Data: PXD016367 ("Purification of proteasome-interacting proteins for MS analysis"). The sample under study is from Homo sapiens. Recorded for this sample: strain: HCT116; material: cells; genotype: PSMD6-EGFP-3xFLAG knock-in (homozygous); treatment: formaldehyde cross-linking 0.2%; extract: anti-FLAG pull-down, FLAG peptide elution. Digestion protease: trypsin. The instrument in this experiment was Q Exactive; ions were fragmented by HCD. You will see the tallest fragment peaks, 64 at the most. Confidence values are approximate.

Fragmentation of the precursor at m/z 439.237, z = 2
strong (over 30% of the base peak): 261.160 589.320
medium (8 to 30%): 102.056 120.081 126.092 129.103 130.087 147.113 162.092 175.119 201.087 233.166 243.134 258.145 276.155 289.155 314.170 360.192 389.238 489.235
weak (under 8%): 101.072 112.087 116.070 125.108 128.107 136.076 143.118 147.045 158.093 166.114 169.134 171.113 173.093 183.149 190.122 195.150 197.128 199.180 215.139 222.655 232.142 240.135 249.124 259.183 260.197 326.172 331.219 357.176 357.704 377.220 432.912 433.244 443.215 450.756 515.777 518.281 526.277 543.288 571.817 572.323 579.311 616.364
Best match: (+26.02)-YVAEIEK (probable)
Modified residues: an acetaldehyde adduct on the N-terminus
Monoisotopic mass: 876.4593 Da
Intensity explained: 70%
Backbone bonds with an ion: 5 of 6
Protein: Proteasome subunit alpha type-7 (PSMA7, O14818)
Protein positions: 228-234
Organism: Homo sapiens
Peak identities:
261.160  a2
589.320  y5
162.092  a1
258.145  y2-H2O
129.103  y1-H2O
289.155  b2
147.113  y1
130.087  y1-NH3
201.087  internal-AE
276.155  y2
389.238  y3
314.170  internal-AEI
360.192  b3
489.235  b4
243.134  internal-EI
102.056  Imm-E
136.076  Imm-Y
215.139  internal-EI-CO
518.281  y4
143.118  internal-VA-CO
171.113  internal-VA
443.215  internal-AEIE
173.093  internal-AE-CO